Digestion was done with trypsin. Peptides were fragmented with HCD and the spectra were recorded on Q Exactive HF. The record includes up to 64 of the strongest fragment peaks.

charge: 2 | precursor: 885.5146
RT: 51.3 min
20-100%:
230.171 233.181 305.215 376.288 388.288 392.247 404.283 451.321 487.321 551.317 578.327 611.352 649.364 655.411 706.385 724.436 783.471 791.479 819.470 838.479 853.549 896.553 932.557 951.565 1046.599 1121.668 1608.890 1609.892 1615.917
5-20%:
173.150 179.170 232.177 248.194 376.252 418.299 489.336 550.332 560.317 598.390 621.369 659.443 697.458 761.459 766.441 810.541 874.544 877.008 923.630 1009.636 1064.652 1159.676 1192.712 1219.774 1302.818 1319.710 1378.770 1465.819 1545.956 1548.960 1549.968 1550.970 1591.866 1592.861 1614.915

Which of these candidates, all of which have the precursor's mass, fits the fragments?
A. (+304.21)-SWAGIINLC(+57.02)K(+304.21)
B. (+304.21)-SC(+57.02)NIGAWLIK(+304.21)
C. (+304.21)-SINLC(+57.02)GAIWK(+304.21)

A - (+304.21)-SWAGIINLC(+57.02)K(+304.21).

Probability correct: 99%
Annotation: 305.215 -> tag ion; 392.247 -> b1+; 451.321 -> y1+; 550.332 -> a2+; 560.317 -> b2-H2O+; 578.327 -> b2+; 611.352 -> y2+; 621.369 -> a3+; 649.364 -> b3+; 706.385 -> b4+; 724.436 -> y3+; 791.479 -> a5+; 819.470 -> b5+; 838.479 -> y4+; 877.008 -> precursor-NH3++; 932.557 -> b6+; 951.565 -> y5+; 1046.599 -> b7+; 1064.652 -> y6+; 1121.668 -> y7+; 1159.676 -> b8+; 1192.712 -> y8+; 1319.710 -> b9+